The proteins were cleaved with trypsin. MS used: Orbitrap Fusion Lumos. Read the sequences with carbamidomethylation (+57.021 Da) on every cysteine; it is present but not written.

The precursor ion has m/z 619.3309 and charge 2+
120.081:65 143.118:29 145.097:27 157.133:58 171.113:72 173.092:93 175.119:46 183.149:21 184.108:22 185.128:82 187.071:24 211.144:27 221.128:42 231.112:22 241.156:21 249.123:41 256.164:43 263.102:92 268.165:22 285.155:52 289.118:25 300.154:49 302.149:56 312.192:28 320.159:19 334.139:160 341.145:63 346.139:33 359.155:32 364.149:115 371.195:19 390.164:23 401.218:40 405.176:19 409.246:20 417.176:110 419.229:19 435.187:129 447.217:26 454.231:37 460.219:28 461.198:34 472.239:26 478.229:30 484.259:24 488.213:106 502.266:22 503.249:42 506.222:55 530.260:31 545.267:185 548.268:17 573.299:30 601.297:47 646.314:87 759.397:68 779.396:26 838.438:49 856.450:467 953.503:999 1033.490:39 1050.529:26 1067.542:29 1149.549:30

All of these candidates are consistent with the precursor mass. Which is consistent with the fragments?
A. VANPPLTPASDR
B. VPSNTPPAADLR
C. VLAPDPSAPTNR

Option A, VANPPLTPASDR. A count of matched b and y ions gives 9 for A, 1 for B and 1 for C.

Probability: 0.99
Peak labels: 143.118: a2+, 171.113: b2+, 175.119: y1+, 183.149: int PL-CO, 211.144: int PL, 285.155: b3+, 312.192: int PLT, 371.195: y7-H2O++, 409.246: int PPLT, 545.267: y5+, 646.314: y6+, 759.397: y7+, 838.438: y8-H2O+, 856.450: y8+, 953.503: y9+, 1067.542: y10+